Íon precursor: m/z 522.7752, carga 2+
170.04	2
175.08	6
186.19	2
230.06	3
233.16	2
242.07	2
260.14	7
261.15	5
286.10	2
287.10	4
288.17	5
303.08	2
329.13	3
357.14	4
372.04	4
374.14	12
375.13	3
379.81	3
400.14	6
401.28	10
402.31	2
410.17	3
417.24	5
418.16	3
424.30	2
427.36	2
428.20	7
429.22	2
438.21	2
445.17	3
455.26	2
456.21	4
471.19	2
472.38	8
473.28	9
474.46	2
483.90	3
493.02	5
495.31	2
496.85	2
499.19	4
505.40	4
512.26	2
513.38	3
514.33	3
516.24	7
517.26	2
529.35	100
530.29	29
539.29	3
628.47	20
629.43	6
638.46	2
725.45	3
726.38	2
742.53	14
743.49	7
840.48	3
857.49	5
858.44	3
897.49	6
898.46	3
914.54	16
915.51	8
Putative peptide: [Carbamyl]-SGDNVGALLR
P(correct): 0.80
Not ruled out: none of these (0.20)
Neutral mass: 1043.536 Da
Peak labels:
529.35  y5
530.29  y5 M+1
628.47  y6
914.54  y9
742.53  y7
401.28  y3
472.38  y4
915.51  y9 M+1
516.24  b5
743.49  y7 M+1
629.43  y6 M+1
175.08  y1
897.49  y9-NH3
400.14  b4-NH3
288.17  y2
857.49  y8
417.24  b4
499.19  b5-NH3
725.45  y7-NH3
840.48  y8-NH3
858.44  y8 M+1
898.46  y9-NH3 M+1
170.04  b2-H2O
402.31  y3 M+1
303.08  b3
517.26  b5 M+1

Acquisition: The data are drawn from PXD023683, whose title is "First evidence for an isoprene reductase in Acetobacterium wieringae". Pooled cell aggregates bead-beaten, 30 kDa filter washed, FASP with DTT/iodoacetamide and trypsin; nanoLC C18 30 min gradient, Orbitrap Fusion Lumos positive ESI data-dependent acquisition, label-free. Experimental condition: organism: enrichment culture (Acetobacterium wieringae and Comamonas sp.); material: cells; medium: H2/bicarbonate minimal medium; treatment: no isoprene; time: 10 days. The digesting enzyme was trypsin. Setup: Orbitrap Fusion Lumos, HCD. Fragments were measured at unit resolution, so match them within 0.5 m/z.